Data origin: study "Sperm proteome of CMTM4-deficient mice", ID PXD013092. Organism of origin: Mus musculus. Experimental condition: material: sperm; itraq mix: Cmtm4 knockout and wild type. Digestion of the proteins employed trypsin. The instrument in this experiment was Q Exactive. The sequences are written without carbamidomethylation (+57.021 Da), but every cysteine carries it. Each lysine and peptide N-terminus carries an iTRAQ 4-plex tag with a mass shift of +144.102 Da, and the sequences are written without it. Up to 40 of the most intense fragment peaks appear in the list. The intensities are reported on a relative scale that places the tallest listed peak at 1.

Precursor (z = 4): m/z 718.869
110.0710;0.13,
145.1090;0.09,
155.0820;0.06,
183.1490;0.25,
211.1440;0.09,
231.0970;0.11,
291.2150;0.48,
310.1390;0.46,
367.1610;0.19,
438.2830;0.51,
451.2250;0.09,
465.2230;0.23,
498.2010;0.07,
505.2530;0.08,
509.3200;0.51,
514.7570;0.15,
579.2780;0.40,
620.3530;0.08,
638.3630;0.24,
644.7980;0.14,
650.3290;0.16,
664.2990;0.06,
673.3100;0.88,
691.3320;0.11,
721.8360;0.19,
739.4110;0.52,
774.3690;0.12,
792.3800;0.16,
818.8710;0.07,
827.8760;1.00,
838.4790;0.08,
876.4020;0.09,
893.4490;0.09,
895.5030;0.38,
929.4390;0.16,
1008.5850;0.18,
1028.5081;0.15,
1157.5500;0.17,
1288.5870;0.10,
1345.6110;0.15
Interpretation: SSWWTHVEMGPPDPILGVTEAFK - firm, 99%
Chemical formula: C128[13C]6H198N30[15N]2O36S | Protein: Aspartate aminotransferase, mitochondrial (Got2, P05202) | Location: 30-52 | Species: Mus musculus | Cleavage: one end was not made by the enzyme | Stretches of unproven order: S1-W3, P12-D13
Marked peaks: 291.2150 = y1, 438.2830 = y2, 509.3200 = y3, 638.3630 = y4, 739.4110 = y5, 838.4790 = y6, 895.5030 = y7, 1008.5850 = y8, 505.2530 = b3, 691.3320 = b4, 792.3800 = b5, 929.4390 = b6, 465.2230 = b6(2+), 1028.5081 = b7, 514.7570 = b7(2+), 1157.5500 = b8, 579.2780 = b8(2+), 1288.5870 = b9, 644.7980 = b9(2+), 1345.6110 = b10, 673.3100 = b10(2+), 721.8360 = b11(2+), 827.8760 = b13(2+), 876.4020 = b14(2+), 620.3530 = y4-H2O, 774.3690 = b5-H2O, 664.2990 = b10-H2O(2+), 818.8710 = b13-H2O(2+), 155.0820 = int GP, 183.1490 = int PI-CO, 211.1440 = int PI, 231.0970 = int TE, 310.1390 = int PPD, 367.1610 = int GPPD, 110.0710 = immonium H, 145.1090 = tag ion